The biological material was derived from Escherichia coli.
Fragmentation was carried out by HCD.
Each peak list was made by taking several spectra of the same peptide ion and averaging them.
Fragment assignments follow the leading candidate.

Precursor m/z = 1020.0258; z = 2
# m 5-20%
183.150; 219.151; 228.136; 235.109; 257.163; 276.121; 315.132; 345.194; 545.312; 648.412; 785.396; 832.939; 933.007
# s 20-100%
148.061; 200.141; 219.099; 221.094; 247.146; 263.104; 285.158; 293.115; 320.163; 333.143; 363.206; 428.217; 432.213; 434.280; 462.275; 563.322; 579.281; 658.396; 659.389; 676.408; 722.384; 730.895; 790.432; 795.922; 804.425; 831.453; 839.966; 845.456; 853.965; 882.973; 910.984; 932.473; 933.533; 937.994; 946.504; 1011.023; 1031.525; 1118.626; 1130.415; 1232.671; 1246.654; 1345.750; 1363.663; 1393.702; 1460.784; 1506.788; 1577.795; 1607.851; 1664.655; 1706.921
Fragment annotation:
b4	462.275
b13^2	730.895
b6	676.408
b14^2	804.425
y5	432.213
b15^2	853.965
y4	333.143
b13	1460.784
y1	148.061
b12	1345.750
y15	1577.795
b14	1607.851
b5	563.322
b18^2	946.504
y13	1363.663
parent-H2O^2	1011.023
b2	200.141
y2	219.099
b3	363.206
y6	579.281
b10	1118.626
internal VGGA	285.158
b14-NH3^2	795.922
b15	1706.921
b6-H2O	658.396
a4	434.280
b15-NH3^2	845.456
internal FV	247.146
b17^2	910.984
b11	1232.671
b13-NH3^2	722.384
b18-NH3^2	937.994
internal DF	263.104
y4-H2O	315.132
internal AY	235.109
internal NL	228.136
b3-H2O	345.194
b5-H2O	545.312
y3	276.121
internal FV-CO	219.151
a6	648.412
Possible sequences:
1) KAYVTLKEGQNLDFVGGAE (confident, 99%)
PTMs: none
Theoretical neutral mass: 2038.0371 Da
Source protein: Large ribosomal subunit protein uL23 (rplW, P0ADZ0)
Protein positions: 82-100
Species: Escherichia coli
Order not fixed by the main ion series: K1-A2, K7-Q10